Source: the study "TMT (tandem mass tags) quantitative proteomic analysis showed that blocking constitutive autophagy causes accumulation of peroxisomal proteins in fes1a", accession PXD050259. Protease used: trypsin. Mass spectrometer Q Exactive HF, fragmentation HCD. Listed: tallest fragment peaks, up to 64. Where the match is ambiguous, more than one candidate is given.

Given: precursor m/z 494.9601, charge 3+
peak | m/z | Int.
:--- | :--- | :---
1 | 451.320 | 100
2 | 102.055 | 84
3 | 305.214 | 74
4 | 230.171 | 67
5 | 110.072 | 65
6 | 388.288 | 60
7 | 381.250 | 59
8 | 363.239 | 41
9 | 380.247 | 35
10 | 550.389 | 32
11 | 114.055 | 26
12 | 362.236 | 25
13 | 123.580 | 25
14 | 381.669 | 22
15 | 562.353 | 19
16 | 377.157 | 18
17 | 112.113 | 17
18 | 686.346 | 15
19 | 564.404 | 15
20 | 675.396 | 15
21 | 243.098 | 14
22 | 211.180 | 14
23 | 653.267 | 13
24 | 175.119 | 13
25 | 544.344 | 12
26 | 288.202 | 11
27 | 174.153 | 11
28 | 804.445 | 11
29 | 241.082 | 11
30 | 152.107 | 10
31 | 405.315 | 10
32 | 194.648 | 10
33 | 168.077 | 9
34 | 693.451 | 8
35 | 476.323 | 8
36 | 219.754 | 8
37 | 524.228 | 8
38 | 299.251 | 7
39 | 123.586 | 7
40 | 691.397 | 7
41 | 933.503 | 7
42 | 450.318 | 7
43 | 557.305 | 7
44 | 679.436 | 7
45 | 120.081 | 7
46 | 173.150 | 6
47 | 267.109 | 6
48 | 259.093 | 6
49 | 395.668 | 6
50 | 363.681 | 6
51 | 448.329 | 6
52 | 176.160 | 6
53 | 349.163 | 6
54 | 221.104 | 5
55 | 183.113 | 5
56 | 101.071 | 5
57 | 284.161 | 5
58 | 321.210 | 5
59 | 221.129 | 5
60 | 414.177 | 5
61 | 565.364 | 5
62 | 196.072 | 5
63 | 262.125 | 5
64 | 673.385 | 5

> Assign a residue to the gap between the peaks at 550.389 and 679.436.
Between the peaks lies a gap of 129.047, matching glutamate (E), for which the residue mass is 129.043.

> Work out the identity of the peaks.
451.32 → y1 +K(tmtpro)
550.39 → y2 +V
679.44 → y3 +E
114.06 → b1 +(ac)-A
243.10 → b2 +E
675.40 → b3 +K(tmtpro)
804.45 → b4 +E
933.50 → b5 +E
102.06 → imm(E)
305.21 → intact tag

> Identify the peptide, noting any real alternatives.
(ac)-AEK(tmtpro)EEVK(tmtpro)
Certainty: 99%
Could also be: none in contention